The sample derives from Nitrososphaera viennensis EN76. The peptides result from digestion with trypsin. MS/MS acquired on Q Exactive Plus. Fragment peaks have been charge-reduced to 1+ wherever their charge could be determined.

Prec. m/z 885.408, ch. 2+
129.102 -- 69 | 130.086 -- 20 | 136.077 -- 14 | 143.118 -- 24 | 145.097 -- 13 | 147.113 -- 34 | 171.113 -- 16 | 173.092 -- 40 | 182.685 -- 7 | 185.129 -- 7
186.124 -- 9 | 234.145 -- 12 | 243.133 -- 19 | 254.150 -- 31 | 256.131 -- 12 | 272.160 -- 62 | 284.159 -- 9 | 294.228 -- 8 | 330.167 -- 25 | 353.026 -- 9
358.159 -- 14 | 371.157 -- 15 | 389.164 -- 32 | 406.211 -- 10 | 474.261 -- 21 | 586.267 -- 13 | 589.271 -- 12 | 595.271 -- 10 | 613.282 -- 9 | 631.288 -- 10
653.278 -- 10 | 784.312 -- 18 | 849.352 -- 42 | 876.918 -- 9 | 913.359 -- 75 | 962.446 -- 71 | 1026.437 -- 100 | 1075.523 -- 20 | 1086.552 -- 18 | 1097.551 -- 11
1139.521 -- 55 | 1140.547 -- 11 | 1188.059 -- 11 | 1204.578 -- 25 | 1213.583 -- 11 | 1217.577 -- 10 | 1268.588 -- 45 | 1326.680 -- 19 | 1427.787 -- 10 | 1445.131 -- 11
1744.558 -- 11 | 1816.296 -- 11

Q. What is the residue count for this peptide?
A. Number of residues: 16.

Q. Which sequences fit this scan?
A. ATTDLEILEM[Oxidation]C[Carbamidomethyl]AGAMK (0.90) or ATTDLEILEMC[Carbamidomethyl]AGAM[Oxidation]K (0.10)

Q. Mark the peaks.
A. [(129.102, "y1-H2O"), (130.086, "y1-NH3"), (145.097, "a2"), (147.113, "y1"), (173.092, "b2"), (243.133, "internal LE"), (256.131, "b3-H2O"), (330.167, "internal TDL"), (358.159, "internal DLE"), (371.157, "b4-H2O"), (389.164, "b4"), (406.211, "y4"), (613.282, "b6-H2O"), (631.288, "b6"), (784.312, "y7"), (849.352, "y8-CH4SO"), (913.359, "y8"), (962.446, "y9-CH4SO"), (1026.437, "y9"), (1075.523, "y10-CH4SO"), (1139.521, "y10"), (1268.588, "y11")]

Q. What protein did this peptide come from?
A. 2-amino-3,7-dideoxy-D-threo-hept-6-ulosonate synthase (aroGFH, A0A060HNK9), residues 202 to 217.